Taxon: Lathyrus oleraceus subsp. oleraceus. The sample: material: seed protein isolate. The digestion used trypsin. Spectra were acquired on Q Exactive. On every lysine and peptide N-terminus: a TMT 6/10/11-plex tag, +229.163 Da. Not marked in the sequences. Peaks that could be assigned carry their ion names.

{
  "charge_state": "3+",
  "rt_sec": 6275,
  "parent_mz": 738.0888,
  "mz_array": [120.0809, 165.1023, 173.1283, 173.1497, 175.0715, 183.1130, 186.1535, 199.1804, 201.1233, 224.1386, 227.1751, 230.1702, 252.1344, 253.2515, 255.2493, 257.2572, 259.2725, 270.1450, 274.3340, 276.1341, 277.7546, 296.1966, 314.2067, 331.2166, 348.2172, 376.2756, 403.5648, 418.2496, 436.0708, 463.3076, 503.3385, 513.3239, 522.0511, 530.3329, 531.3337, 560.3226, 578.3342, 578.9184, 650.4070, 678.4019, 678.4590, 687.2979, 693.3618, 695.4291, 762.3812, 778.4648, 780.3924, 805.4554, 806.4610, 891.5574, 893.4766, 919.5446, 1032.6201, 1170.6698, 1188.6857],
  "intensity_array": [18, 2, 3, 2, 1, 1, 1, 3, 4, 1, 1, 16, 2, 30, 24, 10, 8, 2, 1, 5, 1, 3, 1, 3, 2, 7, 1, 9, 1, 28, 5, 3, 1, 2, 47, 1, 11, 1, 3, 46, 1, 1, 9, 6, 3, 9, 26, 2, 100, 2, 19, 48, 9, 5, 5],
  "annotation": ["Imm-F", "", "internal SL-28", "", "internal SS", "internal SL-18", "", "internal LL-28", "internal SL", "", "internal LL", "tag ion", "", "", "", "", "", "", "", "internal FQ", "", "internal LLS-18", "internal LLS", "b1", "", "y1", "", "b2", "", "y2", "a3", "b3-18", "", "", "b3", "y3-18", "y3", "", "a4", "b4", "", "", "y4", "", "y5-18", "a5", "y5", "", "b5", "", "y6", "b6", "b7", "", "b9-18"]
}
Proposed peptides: {"TSLFQLLSSIISDDSK": "99%"}
Formula: C93[13C]8H168N20[15N]2O32
Matched intensity: 80%
Source protein: ARM repeat superfamily protein (KIW84_075582, A0A9D4VX26)
Position in protein: 246-261
Precursor neutral mass: 2211.245 Da